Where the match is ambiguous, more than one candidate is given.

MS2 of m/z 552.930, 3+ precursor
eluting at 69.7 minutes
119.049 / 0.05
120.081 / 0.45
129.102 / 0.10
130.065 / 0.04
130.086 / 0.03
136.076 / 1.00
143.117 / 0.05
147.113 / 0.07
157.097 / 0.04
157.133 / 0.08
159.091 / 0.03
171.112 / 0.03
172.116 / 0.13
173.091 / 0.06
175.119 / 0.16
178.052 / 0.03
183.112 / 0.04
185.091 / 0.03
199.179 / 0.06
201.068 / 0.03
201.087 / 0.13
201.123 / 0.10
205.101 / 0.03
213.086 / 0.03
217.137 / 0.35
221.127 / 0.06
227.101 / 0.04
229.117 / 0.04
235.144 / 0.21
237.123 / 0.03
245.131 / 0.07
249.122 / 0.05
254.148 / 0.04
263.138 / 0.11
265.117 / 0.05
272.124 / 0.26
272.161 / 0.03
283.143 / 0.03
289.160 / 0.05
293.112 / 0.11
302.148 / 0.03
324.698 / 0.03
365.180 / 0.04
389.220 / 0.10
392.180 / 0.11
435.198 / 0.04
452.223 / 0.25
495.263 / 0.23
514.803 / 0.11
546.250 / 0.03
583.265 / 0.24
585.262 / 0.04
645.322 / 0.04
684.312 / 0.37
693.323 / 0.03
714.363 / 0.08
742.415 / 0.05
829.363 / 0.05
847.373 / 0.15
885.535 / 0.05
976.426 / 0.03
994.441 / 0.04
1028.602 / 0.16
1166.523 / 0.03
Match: VYEVATFYTMYNR
P(correct): 99%
Molecular formula: C77H109N17O22S; Calculated mass: 1655.7654 Da; Backbone bonds with an ion: 10 of 12; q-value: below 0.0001; From protein: NADH dehydrogenase [ubiquinone] flavoprotein 2, mitochondrial (Ndufv2, P19234); Order taken from the database: V1-Y2, A5-T6
Ion assignments:
y1 +R: 175.119
y2 +N: 289.160
y3 +Y: 452.223
y4 +M: 583.265
y5 +T: 684.312
y6 +Y: 847.373
y7 +F: 994.441
y9 +AT: 1166.523
b2 +VY: 263.138
b3 +E: 392.180
y3-NH3: 435.198
y6-H2O: 829.363
y7-H2O: 976.426
b2-H2O: 245.131
b6-H2O: 645.322
a2: 235.144
internal-VA-CO: 143.117
internal-VA: 171.112
internal-AT: 173.091
internal-EV-CO: 201.123
internal-TF-CO: 221.127
internal-EV: 229.117
internal-YT-CO: 237.123
internal-TF: 249.122
internal-VAT-H2O: 254.148
internal-YT: 265.117
internal-VAT: 272.161
internal-YE: 293.112
imm(F): 120.081
imm(Y): 136.076

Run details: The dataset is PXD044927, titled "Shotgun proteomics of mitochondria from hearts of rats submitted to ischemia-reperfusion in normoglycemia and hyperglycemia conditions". The sample was prepared from Rattus norvegicus. Study of how hyperglycemia affects heart sensitivity to ischemia-reperfusion. Isolated rat hearts were perfused ex vivo with normoglycemic or hyperglycemic Krebs-Henseleit buffer and submitted to ischemia-reperfusion, and cardiac mitochondria were analysed by label-free shotgun proteomics. Sample details: material: cardiac mitochondria; treatment: ex vivo ischemia-reperfusion; medium: hyperglycemic Krebs-Henseleit buffer. Proteins were digested with trypsin. Instrument of acquisition: Q Exactive HF.